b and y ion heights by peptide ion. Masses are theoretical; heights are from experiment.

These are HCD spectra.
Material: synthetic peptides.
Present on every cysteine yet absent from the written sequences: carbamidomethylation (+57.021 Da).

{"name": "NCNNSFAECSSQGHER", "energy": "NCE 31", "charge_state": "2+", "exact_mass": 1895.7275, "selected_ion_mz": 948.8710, "mz": [175.119, 275.081, 304.162, 389.124, 441.220, 498.242, 503.167, 590.199, 626.300, 713.333, 754.813, 800.365, 811.834, 891.850, 960.395, 1089.438, 1160.475, 1307.543, 1394.575, 1508.618, 1593.581, 1622.661], "y": [14, 41, 17, 12, 14, 34, 12, 12, 10, 22, 10, 27, 19, 13, 66, 69, 100, 52, 41, 16, 4, 11], "annotation": ["y1", "b2", "y2", "b3", "y3", "y4", "b4", "b5", "y5", "y6", "y13²⁺", "y7", "y14²⁺", "y15²⁺", "y8", "y9", "y10", "y11", "y12", "y13", "b14", "y14"]}

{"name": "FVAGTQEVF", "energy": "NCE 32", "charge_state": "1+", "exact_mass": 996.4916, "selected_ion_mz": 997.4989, "mz": [166.086, 247.144, 265.155, 318.181, 375.203, 394.197, 476.250, 522.256, 604.309, 623.304, 733.352, 832.420], "y": [27, 100, 14, 31, 31, 13, 29, 9, 32, 6, 86, 9], "annotation": ["y1", "b2", "y2", "b3", "b4", "y3", "b5", "y4", "b6", "y5", "b7", "b8"]}

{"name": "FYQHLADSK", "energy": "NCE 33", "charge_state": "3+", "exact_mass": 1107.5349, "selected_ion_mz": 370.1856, "mz": [147.113, 234.145, 311.139, 335.680, 349.172, 420.209, 439.198, 481.241, 533.293, 576.257, 670.352], "y": [30, 100, 2, 10, 14, 34, 1, 2, 26, 2, 26], "annotation": ["y1", "y2", "b2", "y6²⁺", "y3", "y4", "b3", "y8²⁺", "y5", "b4", "y6"]}

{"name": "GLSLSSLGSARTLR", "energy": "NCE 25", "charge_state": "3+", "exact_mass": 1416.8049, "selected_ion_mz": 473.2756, "mz": [171.113, 258.145, 380.725, 437.267, 480.783, 515.288, 524.299, 580.841, 624.357], "y": [10, 5, 2, 2, 10, 1, 57, 20, 100], "annotation": ["b2", "b3", "y7²⁺", "y8²⁺", "y9²⁺", "b11²⁺", "y10²⁺", "y11²⁺", "y12²⁺"]}

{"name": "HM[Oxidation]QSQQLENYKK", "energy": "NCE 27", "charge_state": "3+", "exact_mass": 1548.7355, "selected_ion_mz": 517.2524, "mz": [147.113, 250.600, 275.208, 276.661, 285.102, 314.629, 378.658, 397.724, 413.160, 435.200, 438.271, 461.753, 500.192, 552.314, 628.251, 633.328, 681.357, 706.846, 756.309, 794.441, 869.393, 922.499], "y": [17, 11, 11, 6, 11, 28, 44, 17, 17, 11, 11, 11, 28, 33, 56, 6, 100, 17, 56, 83, 11, 33], "annotation": ["y1", "b4²⁺", "y2", "y4²⁺", "b2", "b5²⁺", "b6²⁺", "y6²⁺", "b3", "b7²⁺", "y3", "y7²⁺", "b4", "y4", "b5", "y10²⁺", "y5", "y11²⁺", "b6", "y6", "b7", "y7"]}

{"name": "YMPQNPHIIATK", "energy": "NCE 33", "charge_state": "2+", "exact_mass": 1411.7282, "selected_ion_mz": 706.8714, "mz": [147.113, 248.160, 295.111, 319.198, 341.716, 390.242, 432.282, 447.264, 511.293, 545.366, 559.819, 625.340, 682.425, 779.477, 893.520, 1021.579, 1118.632], "y": [11, 11, 8, 14, 2, 2, 12, 2, 6, 6, 100, 6, 10, 41, 29, 7, 43], "annotation": ["y1", "y2", "b2", "y3", "y6²⁺", "y7²⁺", "y4", "y8²⁺", "y9²⁺", "y5", "y10²⁺", "y11²⁺", "y6", "y7", "y8", "y9", "y10"]}

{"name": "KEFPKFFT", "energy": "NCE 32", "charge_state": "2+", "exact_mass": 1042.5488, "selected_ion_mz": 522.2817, "mz": [258.145, 267.134, 393.713, 405.213, 414.202, 502.266, 630.361, 639.350, 777.429, 786.419, 915.461], "y": [30, 38, 5, 3, 2, 6, 5, 3, 11, 100, 13], "annotation": ["b2", "y2", "y6²⁺", "b3", "y3", "b4", "b5", "y5", "b6", "y6", "y7"]}

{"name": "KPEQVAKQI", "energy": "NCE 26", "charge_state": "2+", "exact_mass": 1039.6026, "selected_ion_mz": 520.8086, "mz": [132.102, 226.155, 260.160, 355.198, 388.255, 391.232, 455.261, 456.761, 459.293, 483.256, 558.361, 582.325, 653.362, 686.420, 781.457, 815.462, 909.515, 912.515], "y": [2, 12, 30, 4, 9, 2, 70, 16, 6, 2, 3, 13, 33, 5, 100, 11, 3, 20], "annotation": ["y1", "b2", "y2", "b3", "y3", "b7²⁺", "b8²⁺", "y8²⁺", "y4", "b4", "y5", "b5", "b6", "y6", "b7", "y7", "b8", "y8"]}

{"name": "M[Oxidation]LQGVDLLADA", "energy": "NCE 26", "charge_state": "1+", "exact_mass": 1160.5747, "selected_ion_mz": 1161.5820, "mz": [261.127, 276.119, 389.185, 446.207, 502.287, 545.275, 617.314, 660.302, 716.383, 773.386, 886.470, 901.463, 957.507, 1072.534], "y": [17, 1, 48, 28, 6, 65, 8, 68, 5, 100, 74, 15, 43, 28], "annotation": ["b2", "y3", "b3", "b4", "y5", "b5", "y6", "b6", "y7", "b7", "b8", "y9", "b9", "b10"]}